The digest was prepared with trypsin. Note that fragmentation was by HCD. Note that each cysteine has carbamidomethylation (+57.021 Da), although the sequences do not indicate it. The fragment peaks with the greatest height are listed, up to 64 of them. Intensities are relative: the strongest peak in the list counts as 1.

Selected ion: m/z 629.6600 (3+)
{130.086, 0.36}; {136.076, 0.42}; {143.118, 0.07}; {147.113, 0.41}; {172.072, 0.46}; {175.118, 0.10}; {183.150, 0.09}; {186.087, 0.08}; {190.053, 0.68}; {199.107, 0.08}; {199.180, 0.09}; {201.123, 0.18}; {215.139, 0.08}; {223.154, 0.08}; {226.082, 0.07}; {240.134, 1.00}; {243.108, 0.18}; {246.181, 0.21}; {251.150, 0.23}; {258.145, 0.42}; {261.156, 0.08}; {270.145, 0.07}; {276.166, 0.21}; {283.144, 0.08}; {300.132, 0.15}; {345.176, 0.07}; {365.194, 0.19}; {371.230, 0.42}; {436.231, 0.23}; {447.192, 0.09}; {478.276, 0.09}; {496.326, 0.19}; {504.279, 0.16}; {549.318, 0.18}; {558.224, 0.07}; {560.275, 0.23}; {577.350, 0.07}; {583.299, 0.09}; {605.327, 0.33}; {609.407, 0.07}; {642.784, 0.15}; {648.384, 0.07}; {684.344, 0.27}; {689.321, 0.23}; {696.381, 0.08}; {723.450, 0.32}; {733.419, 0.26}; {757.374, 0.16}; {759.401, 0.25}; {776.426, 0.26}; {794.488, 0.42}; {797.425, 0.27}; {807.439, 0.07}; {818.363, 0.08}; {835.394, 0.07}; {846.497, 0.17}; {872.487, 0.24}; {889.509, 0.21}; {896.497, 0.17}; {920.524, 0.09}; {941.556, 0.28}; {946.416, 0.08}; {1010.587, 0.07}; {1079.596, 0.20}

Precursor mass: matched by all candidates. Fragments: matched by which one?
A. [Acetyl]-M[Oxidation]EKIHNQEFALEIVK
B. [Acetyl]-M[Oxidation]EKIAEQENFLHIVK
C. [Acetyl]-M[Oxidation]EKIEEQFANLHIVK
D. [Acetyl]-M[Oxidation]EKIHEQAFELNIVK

Option C, [Acetyl]-M[Oxidation]EKIEEQFANLHIVK.

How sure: confident, 99%
What each peak is:
ion	m/z
y1-NH3	130.086
y1	147.113
b1	190.053
y2	246.181
internal NLH	365.194
internal EKI	371.230
internal ANLH	436.231
b3	447.192
internal NLHI	478.276
y4	496.326
b4	560.275
y5	609.407
b5	689.321
y6	723.450
y13-NH3^2	776.426
y7	794.488
b6	818.363
y8	941.556
b7	946.416